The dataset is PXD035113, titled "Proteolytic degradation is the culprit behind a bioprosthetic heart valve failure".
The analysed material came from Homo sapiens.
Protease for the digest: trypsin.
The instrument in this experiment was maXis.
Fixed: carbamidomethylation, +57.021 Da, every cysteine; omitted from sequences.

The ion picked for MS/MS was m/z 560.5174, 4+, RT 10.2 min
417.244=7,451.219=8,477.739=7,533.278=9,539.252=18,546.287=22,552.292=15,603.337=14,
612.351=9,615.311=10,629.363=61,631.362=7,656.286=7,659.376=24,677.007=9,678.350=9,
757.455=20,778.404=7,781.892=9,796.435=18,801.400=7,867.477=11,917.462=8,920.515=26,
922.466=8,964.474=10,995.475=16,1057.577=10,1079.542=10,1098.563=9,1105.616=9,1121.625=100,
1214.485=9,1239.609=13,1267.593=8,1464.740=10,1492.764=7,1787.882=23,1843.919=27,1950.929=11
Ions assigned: y3 +ELR at 417.24 | y4 +E at 546.29 | y5 +I at 659.38 | y6 +H at 796.44 | y7 +A at 867.48 | y13(2+) at 781.89 | y16 +GHS at 1843.92 | y16(2+) at 922.47 | y16(3+) at 615.31
Sequence: FTM[Oxidation]GHSAHEETKAHIEELR (prob. 0.90)
PTMs: oxidation on M3
Formula: C95H147N29O32S
Monoisotopic mass: 2238.0488 Da
Mass error: -3.7 ppm
Intensity explained: 22%
Backbone bonds with an ion: 7 of 18
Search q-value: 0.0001
Protein's organism: Homo sapiens
Neutral mass: 2238.040 Da